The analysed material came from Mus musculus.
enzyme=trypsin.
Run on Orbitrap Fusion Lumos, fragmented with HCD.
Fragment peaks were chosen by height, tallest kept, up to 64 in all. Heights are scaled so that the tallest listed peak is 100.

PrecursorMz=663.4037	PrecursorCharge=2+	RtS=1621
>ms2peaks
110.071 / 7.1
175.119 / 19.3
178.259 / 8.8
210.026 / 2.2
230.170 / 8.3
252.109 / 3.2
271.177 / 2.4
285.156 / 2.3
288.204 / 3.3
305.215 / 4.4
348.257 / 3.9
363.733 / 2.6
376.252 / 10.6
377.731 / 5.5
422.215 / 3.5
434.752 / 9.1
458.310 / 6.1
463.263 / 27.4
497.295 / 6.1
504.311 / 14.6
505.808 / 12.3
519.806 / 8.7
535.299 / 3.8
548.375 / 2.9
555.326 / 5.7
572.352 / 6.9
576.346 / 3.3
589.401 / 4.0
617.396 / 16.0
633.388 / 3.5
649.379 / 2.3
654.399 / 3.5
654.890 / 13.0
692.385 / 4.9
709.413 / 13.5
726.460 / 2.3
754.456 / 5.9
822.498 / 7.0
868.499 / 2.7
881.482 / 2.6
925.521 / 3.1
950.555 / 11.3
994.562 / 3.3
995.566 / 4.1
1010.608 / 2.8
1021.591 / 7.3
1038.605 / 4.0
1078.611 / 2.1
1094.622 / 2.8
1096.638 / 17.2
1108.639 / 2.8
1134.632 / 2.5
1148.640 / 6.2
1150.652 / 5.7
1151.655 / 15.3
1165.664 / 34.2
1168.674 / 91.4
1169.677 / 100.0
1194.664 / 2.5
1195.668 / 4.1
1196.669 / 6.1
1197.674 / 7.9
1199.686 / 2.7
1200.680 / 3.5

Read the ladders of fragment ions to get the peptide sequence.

Precursor neutral mass is 1324.793 Da (m/z 663.4037, charge state 2+).

y series | from C-terminus | start H2O + H+ (19.018):
y1 175.119: +156.101 = R
y2 288.204: +113.085 = L/I
y4 458.310: +170.106 = a gap that may be A + V, or G + L/I (this step gives no order)
y5 572.352: +114.042 = N
y6 709.413: +137.061 = H
y7 822.498: +113.085 = L/I
y8 950.555: +128.057 = Q
Gap between the last y ion and the whole peptide (MH+): 375.25 = A with the terminal +304.21

Beginning at a proton (1.007), read the b ions from the N-terminus:
b1 376.252: +375.245 = A with the terminal +304.21
b2 504.311: +128.059 = Q
b3 617.396: +113.085 = L/I
b4 754.456: +137.060 = H
b5 868.499: +114.043 = N
b6 925.521: +57.022 = G
b7 1038.605: +113.084 = L/I
The gap from the last b ion to the whole peptide (MH+, less water) is 269.18, which corresponds to a gap that may be L/I + R (this step gives no order)

matched_peptide = (tmtpro)-AQIHNGILR; calculated_mass = 1324.790 Da. The steps do not tell L from I, so the letters chosen there are not shown by the ladders.

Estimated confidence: confident, 99%
Annotated peaks: 463.263 b6++; 175.119 y1+; 617.396 b3+; 504.311 b2+; 709.413 y6+; 654.890 precursor-NH3++; 950.555 y8+; 376.252 b1+; 434.752 b5++; 519.806 b7++; 110.071 H immonium; 822.498 y7+; 572.352 y5+; 458.310 y4+; 754.456 b4+; 555.326 y5-NH3+; 377.731 b4++; 692.385 y6-NH3+; 305.215 cleaved tag; 1038.605 b7+; 589.401 a3+; 348.257 a1+; 654.399 precursor-H2O++; 422.215 internal-IHNG; 576.346 b8++; 288.204 y2+; 925.521 b6+; 1010.608 a7+; 868.499 b5+; 271.177 y2-NH3+; 285.156 internal-NGI; 726.460 a4+